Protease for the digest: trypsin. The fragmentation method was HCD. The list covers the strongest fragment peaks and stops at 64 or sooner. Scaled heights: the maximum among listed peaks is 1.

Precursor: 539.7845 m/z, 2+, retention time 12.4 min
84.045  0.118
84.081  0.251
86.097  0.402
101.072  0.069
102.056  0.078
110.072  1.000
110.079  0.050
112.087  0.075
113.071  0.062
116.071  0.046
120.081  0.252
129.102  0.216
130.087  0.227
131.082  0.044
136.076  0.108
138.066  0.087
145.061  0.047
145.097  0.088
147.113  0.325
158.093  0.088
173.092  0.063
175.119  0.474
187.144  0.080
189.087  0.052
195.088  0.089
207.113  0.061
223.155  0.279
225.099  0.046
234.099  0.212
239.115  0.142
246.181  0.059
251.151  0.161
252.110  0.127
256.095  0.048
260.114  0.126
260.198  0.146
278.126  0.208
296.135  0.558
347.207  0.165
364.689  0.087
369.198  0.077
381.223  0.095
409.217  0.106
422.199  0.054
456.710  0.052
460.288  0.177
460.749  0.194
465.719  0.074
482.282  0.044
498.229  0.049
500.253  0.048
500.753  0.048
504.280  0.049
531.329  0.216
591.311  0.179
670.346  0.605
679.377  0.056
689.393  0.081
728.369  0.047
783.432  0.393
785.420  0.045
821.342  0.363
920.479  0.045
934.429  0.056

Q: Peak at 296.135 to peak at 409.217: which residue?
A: The spacing of 113.082 matches leucine or isoleucine (L/I), whose residue mass is 113.084.

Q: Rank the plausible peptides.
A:
  GTHIMGIGHR 99%

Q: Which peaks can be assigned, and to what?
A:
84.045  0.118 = unassigned
84.081  0.251 = unassigned
86.097  0.402 = imm L/I
101.072  0.069 = unassigned
102.056  0.078 = unassigned
110.072  1.000 = imm H
110.079  0.050 = unassigned
112.087  0.075 = imm R-NH3
113.071  0.062 = unassigned
116.071  0.046 = unassigned
120.081  0.252 = unassigned
129.102  0.216 = unassigned
130.087  0.227 = unassigned
131.082  0.044 = a2
136.076  0.108 = unassigned
138.066  0.087 = unassigned
145.061  0.047 = unassigned
145.097  0.088 = unassigned
147.113  0.325 = unassigned
158.093  0.088 = y1-NH3
173.092  0.063 = unassigned
175.119  0.474 = y1
187.144  0.080 = unassigned
189.087  0.052 = unassigned
195.088  0.089 = internal GH
207.113  0.061 = unassigned
223.155  0.279 = internal HI-CO
225.099  0.046 = unassigned
234.099  0.212 = unassigned
239.115  0.142 = internal TH
246.181  0.059 = unassigned
251.151  0.161 = internal HI
252.110  0.127 = unassigned
256.095  0.048 = unassigned
260.114  0.126 = unassigned
260.198  0.146 = unassigned
278.126  0.208 = b3-H2O
296.135  0.558 = b3
347.207  0.165 = unassigned
364.689  0.087 = unassigned
369.198  0.077 = y3
381.223  0.095 = a4
409.217  0.106 = b4
422.199  0.054 = unassigned
456.710  0.052 = unassigned
460.288  0.177 = unassigned
460.749  0.194 = y8++
465.719  0.074 = unassigned
482.282  0.044 = y4
498.229  0.049 = unassigned
500.253  0.048 = unassigned
500.753  0.048 = unassigned
504.280  0.049 = unassigned
531.329  0.216 = unassigned
591.311  0.179 = unassigned
670.346  0.605 = y6
679.377  0.056 = unassigned
689.393  0.081 = unassigned
728.369  0.047 = unassigned
783.432  0.393 = y7
785.420  0.045 = unassigned
821.342  0.363 = unassigned
920.479  0.045 = y8
934.429  0.056 = unassigned

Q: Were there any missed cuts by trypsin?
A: No, none.

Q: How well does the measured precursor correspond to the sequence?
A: The calculated m/z is 539.7824, so the error is +4.0 ppm.